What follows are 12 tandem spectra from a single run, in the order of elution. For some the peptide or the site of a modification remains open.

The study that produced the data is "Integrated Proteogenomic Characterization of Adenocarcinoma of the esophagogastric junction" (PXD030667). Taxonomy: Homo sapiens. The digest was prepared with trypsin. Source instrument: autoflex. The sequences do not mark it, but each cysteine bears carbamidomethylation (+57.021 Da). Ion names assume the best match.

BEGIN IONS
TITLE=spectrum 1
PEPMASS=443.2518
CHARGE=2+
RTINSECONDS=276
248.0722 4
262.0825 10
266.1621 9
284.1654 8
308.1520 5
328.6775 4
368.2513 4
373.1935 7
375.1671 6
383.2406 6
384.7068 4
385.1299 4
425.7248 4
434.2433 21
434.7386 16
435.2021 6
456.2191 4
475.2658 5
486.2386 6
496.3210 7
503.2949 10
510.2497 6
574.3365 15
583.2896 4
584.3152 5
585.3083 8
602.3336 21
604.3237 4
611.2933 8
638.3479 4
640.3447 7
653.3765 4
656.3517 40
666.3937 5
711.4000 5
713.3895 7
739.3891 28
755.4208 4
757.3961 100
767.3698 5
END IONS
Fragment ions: y6+ 757.40; y5+ 656.35; b6+ 739.39; b5+ 602.33; p-H2O++ 434.24; p-NH3++ 434.74; a5+ 574.34; internal TC 262.08; y2-H2O+ 266.16; b5-NH3+ 585.31; y4+ 496.32; b4-NH3+ 486.24; internal TCI 375.17; internal CIVH 510.25; y3+ 383.24; b5-H2O+ 584.32; y5++ 328.68
Candidate sequences:
  KTCIVHK, near certain
Mods: only the fixed ones
Calculated mass: 884.4902 Da
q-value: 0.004
From protein: Gastrokine-1 (GKN1, Q9NS71)

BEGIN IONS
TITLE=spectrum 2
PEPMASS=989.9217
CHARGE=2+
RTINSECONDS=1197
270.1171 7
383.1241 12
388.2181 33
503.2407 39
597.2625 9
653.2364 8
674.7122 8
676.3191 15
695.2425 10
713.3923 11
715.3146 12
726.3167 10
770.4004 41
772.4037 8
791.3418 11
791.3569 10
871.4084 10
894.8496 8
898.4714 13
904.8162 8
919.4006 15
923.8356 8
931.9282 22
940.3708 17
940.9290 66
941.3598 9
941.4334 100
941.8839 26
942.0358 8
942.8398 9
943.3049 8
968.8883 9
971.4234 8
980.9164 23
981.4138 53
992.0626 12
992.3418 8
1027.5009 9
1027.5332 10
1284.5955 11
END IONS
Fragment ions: none
Candidate sequences: no reliable match

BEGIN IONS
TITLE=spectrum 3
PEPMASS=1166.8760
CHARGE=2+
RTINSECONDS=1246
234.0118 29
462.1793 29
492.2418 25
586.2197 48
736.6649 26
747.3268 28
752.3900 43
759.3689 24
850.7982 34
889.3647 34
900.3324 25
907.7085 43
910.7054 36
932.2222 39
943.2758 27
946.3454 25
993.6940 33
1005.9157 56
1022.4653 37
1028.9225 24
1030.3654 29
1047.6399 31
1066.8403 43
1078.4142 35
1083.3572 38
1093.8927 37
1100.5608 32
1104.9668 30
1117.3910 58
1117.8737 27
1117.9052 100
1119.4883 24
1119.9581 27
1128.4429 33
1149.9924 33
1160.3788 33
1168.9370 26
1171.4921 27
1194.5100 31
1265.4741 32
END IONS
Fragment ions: none
Candidate sequences: unidentified

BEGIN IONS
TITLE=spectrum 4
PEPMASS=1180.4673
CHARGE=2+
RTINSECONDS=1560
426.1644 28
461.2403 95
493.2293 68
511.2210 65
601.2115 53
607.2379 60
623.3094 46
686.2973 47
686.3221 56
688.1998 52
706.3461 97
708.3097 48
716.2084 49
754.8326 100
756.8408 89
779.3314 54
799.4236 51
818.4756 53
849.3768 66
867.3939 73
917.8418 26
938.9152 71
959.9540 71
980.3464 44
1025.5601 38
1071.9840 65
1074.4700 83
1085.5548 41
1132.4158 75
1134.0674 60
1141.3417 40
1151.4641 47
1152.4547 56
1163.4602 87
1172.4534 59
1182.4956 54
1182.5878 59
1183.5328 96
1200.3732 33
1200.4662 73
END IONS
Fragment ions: b7+ 849.38; b6+ 686.32; y7+ 779.33; y6+ 708.31; y10+ 1151.46
Candidate sequences:
  LRGEDDYNMDENEAESETDK, likely

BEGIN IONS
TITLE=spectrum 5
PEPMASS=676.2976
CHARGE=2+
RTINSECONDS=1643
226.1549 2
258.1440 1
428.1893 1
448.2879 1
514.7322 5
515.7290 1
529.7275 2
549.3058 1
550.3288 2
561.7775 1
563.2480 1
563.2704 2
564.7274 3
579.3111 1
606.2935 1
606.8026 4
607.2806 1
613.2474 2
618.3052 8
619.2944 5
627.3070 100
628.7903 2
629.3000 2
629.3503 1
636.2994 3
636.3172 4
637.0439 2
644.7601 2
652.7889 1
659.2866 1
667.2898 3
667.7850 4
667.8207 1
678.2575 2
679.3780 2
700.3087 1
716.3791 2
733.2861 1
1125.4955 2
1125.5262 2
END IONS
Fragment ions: none
Candidate sequences: not identified

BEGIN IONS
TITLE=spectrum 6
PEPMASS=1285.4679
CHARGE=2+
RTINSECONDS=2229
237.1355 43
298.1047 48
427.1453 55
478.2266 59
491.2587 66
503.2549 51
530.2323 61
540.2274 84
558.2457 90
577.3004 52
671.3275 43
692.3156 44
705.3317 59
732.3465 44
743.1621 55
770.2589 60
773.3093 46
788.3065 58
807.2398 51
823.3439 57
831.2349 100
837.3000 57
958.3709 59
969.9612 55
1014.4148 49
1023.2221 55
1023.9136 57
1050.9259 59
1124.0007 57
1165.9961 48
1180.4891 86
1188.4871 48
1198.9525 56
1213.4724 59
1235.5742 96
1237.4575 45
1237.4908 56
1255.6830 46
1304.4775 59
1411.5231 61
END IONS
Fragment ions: b5+ 558.25; b5-H2O+ 540.23; y4+ 478.23; y11+ 1304.48; b4-H2O+ 427.15; y5+ 577.30; y18-H3PO4++ 1014.41; y6+ 692.32; b6+ 671.33
Candidate sequences:
  EEDALLENGS[Phospho]QSNES[Phospho]DDVSTDR, toss-up
  EEDALLENGSQS[Phospho]NES[Phospho]DDVSTDR, long shot
  EEDALLENGS[Phospho]QS[Phospho]NESDDVSTDR, long shot
From protein: Solute carrier family 41 member 1 (SLC41A1, Q8IVJ1)

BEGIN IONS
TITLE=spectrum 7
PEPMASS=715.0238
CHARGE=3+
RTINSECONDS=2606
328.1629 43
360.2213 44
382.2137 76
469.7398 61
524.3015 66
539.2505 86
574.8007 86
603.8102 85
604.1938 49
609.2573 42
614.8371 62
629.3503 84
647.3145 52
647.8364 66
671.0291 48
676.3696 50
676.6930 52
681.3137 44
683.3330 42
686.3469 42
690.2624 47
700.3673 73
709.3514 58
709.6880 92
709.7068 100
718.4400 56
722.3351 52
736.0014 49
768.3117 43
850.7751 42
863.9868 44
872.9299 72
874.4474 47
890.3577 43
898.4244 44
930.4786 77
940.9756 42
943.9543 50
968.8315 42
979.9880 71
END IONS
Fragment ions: p-NH3+++ M+1 709.69; y11++ 603.81; y6+ 629.35; y16++ 872.93; y18++ 979.99; b12-H2O++ 614.84; p-NH3+++ 709.35; y12++ 647.31
Candidate sequences:
  SPTLSQVHSPLVTS[Phospho]PSANLK, toss-up
  SPTLSQVHS[Phospho]PLVTSPSANLK, long shot
  SPTLSQVHSPLVT[Phospho]SPSANLK, long shot
From protein: B-cell CLL/lymphoma 9-like protein (BCL9L, Q86UU0)

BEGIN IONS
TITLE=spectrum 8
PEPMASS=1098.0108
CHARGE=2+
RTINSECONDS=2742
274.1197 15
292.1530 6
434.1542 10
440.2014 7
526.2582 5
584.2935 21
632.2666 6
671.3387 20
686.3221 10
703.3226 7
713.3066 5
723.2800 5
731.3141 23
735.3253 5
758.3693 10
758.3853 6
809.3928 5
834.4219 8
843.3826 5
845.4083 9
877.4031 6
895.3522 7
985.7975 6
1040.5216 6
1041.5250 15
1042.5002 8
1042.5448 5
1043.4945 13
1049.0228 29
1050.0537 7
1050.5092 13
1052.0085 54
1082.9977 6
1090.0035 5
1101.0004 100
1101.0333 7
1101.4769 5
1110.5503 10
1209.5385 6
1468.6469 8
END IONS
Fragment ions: p-H3PO4++ 1049.02; y6+ 584.29; y7+ 671.34
Candidate sequences:
  NSLESISS[Phospho]IDRELSPEGPGK, long shot
  NSLESIS[Phospho]SIDRELSPEGPGK, long shot
  NS[Phospho]LESISSIDRELSPEGPGK, long shot
  NSLES[Phospho]ISSIDRELSPEGPGK, long shot

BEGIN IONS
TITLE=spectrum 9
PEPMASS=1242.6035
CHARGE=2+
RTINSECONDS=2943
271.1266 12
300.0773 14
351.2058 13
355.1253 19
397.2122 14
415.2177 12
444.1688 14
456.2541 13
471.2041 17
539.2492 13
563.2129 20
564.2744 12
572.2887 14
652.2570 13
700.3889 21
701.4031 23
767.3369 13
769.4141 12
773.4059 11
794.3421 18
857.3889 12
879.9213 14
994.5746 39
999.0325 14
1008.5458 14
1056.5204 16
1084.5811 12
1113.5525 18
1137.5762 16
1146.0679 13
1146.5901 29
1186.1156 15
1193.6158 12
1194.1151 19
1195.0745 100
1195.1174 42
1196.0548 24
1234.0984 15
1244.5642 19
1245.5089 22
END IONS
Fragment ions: none
Candidate sequences: no confident match

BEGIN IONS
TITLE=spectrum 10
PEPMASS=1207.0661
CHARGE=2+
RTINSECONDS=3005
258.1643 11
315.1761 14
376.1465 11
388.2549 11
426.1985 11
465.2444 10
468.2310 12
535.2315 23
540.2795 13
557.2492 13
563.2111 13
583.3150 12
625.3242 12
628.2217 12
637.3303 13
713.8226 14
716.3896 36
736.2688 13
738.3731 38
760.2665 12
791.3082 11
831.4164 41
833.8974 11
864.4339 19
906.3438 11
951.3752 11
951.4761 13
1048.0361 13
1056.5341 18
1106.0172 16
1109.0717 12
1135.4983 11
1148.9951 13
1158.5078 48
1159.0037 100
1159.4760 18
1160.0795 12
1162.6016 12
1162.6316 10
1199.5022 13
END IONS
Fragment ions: none
Candidate sequences: no reliable match

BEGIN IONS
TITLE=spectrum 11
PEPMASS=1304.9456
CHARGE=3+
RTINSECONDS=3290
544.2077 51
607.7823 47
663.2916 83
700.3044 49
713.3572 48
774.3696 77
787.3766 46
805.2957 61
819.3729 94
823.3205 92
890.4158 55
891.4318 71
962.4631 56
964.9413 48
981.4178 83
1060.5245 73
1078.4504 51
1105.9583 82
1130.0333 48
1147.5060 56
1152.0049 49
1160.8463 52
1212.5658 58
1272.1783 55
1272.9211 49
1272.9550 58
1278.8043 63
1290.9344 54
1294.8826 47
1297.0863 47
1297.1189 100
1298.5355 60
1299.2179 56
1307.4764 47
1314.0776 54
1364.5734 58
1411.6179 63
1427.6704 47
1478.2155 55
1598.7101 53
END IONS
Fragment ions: b7+ 819.37; b10+ 1060.52; y23++ 1212.57; y22-NH3++ 1147.51; b8+ 890.42
Candidate sequences:
  VYQEEGLAAVCTPALRPPSPGPVLSQAPEDEGGS[Phospho]PEK, long shot
  VYQEEGLAAVCTPALRPPS[Phospho]PGPVLSQAPEDEGGSPEK, long shot
  VYQEEGLAAVCTPALRPPSPGPVLS[Phospho]QAPEDEGGSPEK, long shot
  VYQEEGLAAVCT[Phospho]PALRPPSPGPVLSQAPEDEGGSPEK, long shot

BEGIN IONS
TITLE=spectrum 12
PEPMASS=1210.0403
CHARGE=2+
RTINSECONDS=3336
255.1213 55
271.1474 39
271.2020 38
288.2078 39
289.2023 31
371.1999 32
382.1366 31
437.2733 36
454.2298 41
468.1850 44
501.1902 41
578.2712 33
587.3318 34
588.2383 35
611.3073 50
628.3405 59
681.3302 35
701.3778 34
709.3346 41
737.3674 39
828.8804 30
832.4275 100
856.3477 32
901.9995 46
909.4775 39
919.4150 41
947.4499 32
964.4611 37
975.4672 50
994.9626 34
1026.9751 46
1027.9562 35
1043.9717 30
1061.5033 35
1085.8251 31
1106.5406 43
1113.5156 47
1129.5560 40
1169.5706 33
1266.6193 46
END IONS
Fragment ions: y8+ 832.43; y6+ 628.34; y6-NH3+ 611.31; y16-H2O++ 919.42; y2+ 288.21; y19-NH3++ 1061.50; y9+ 947.45
Candidate sequences:
  S[Phospho]LSPVFNHTM[Oxidation]VYDGFGPADLR, toss-up
  SLSPVFNHT[Phospho]M[Oxidation]VYDGFGPADLR, long shot
  SLS[Phospho]PVFNHTM[Oxidation]VYDGFGPADLR, long shot